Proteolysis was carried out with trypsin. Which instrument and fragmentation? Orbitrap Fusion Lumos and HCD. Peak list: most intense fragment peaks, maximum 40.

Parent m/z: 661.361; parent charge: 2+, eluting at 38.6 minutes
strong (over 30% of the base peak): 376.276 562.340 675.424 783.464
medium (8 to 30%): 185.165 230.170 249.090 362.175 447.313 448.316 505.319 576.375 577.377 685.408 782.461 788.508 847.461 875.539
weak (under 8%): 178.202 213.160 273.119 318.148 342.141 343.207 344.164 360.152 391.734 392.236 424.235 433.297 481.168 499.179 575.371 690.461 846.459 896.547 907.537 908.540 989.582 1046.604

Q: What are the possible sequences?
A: SSTGNSILGEK[TMT6plex]
Confidence: 99%

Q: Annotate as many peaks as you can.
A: 230.17 [cleaved tag], 273.12 [internal TGN], 360.15 [internal STGN], 376.28 [y_1], 505.32 [y_2], 562.34 [y_3], 675.42 [y_4], 788.51 [y_5], 875.54 [y_6], 989.58 [y_7], 1046.60 [y_8]

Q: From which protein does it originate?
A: GTPase IMAP family member 4 (Gimap4, Q99JY3), residues 44 to 54.

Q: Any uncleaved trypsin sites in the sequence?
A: No missed sites.

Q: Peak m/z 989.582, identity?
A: m/z 989.582: y_7, the last 7 residues (NSILGEK), charge 1+.

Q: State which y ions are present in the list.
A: y1, y2, y3, y4, y5, y6, y7 and y8.